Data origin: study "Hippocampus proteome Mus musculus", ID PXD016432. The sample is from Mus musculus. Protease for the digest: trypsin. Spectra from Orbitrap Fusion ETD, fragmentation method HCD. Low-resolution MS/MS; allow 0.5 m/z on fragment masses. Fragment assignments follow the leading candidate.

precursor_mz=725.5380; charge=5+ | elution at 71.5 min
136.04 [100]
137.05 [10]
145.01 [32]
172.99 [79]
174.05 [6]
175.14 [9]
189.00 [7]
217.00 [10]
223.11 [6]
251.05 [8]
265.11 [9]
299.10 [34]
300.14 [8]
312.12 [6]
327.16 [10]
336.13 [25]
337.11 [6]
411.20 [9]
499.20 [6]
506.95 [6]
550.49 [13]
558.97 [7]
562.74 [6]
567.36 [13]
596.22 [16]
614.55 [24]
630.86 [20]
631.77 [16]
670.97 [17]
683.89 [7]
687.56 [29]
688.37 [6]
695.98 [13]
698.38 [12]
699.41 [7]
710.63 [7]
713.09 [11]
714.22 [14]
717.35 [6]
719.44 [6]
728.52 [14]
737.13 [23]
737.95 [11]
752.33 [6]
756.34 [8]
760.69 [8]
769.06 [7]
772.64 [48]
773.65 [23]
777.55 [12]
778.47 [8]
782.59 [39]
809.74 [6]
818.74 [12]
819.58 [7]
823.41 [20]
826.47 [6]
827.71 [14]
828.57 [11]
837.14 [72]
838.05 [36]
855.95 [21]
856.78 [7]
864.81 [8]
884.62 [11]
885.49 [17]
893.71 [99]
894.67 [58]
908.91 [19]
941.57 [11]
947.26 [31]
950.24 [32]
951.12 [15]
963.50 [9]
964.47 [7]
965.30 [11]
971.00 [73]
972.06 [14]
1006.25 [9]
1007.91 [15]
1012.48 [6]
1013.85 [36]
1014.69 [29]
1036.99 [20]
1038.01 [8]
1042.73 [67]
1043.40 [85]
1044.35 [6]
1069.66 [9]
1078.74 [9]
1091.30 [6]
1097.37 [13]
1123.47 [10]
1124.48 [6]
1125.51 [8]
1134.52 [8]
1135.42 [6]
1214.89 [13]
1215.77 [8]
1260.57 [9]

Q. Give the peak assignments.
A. 136.04 Y immonium; 145.01 a1+; 172.99 b1+; 175.14 y1+; 312.12 y2+; 336.13 b2+; 411.20 y3+; 499.20 b3+; 567.36 y5+; 596.22 y15+++; 630.86 y10++; 687.56 y11++; 698.38 y6+; 737.13 y12++; 772.64 y13++; 826.47 y7+; 837.14 y14++; 855.95 y21+++; 893.71 y15++; 947.26 y24+++; 950.24 y16++; 963.50 y8+; 964.47 y8+ isotope; 1013.85 y17++ or y26+++; 1042.73 y27+++; 1123.47 y9+; 1124.48 y9+ isotope; 1134.52 y19++; 1214.89 y20++; 1260.57 y10+

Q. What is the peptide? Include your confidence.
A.
1. (carb)-EYYSEADASHC(cam)IQQILEAVLHC(cam)HQMGVVHR	85%

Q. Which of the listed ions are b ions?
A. b1, b2 and b3.

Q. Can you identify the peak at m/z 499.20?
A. The peak at m/z 499.20 is b3+: the first 3 residues (EYY), charge 1+.

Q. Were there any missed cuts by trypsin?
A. Zero missed sites.